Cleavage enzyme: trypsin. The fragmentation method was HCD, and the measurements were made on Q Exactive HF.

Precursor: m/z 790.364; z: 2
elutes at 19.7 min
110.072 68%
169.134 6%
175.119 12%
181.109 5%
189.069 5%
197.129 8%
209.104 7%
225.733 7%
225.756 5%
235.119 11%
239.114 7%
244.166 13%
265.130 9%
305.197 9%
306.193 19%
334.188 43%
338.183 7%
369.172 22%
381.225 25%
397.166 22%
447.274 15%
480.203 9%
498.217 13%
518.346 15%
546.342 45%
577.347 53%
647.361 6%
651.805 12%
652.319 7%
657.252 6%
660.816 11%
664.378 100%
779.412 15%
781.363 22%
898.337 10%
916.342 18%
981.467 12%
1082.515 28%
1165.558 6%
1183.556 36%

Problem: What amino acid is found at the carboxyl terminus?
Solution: R, arginine.

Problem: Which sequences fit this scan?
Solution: MGAHTTSDDPTKYR
Certainty: confident

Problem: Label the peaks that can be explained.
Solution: 664.378 = y5, 110.072 = imm H, 1183.556 = y10, 1082.515 = y9, 369.172 = a4, 397.166 = b4, 781.363 = precursor-H2O++, 916.342 = b9, 779.412 = y6, 498.217 = b5, 175.119 = y1, 651.805 = y11-H2O++, 981.467 = y8, 660.816 = y11++, 898.337 = b9-H2O, 480.203 = b5-H2O, 239.114 = int HT, 209.104 = int AH, 338.183 = y2, 1165.558 = y10-H2O, 647.361 = y5-NH3, 181.109 = int AH-CO, 189.069 = b2

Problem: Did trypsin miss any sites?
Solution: 1 found, after K12.

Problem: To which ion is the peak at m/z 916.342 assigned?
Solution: For m/z 916.342, the assignment is b9: the first 9 residues (MGAHTTSDD), charge 1+.

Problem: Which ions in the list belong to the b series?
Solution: b2, b4, b5 and b9.

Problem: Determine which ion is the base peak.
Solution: The annotation at m/z 664.378 is y5, which stands for the last 5 residues (PTKYR), charge 1+.